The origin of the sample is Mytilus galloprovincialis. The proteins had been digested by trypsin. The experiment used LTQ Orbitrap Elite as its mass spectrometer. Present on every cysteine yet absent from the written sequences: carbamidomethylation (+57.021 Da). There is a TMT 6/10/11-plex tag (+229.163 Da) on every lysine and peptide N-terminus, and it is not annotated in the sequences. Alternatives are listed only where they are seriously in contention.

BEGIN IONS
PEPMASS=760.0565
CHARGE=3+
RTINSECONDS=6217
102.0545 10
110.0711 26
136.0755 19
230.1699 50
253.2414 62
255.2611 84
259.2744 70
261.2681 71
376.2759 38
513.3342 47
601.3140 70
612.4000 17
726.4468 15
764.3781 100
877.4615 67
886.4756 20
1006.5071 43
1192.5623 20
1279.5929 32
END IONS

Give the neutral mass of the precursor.
Result 2277.148 Da; calc: (m/z − 1.00728) × 3.

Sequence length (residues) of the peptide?
It has 15 residues.

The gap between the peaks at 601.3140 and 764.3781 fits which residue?
For a gap of 163.0641, the match is tyrosine (Y), with residue mass 163.0633.

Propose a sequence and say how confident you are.
NQEYIEADSICNVHK 99%

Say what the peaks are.
102.0545 [Imm-E] | 110.0711 [Imm-H] | 136.0755 [Imm-Y] | 230.1699 [cleaved tag] | 376.2759 [y1] | 513.3342 [y2] | 601.3140 [b3] | 612.4000 [y3] | 726.4468 [y4] | 764.3781 [b4] | 877.4615 [b5] | 886.4756 [y5] | 1006.5071 [b6] | 1192.5623 [b8] | 1279.5929 [b9]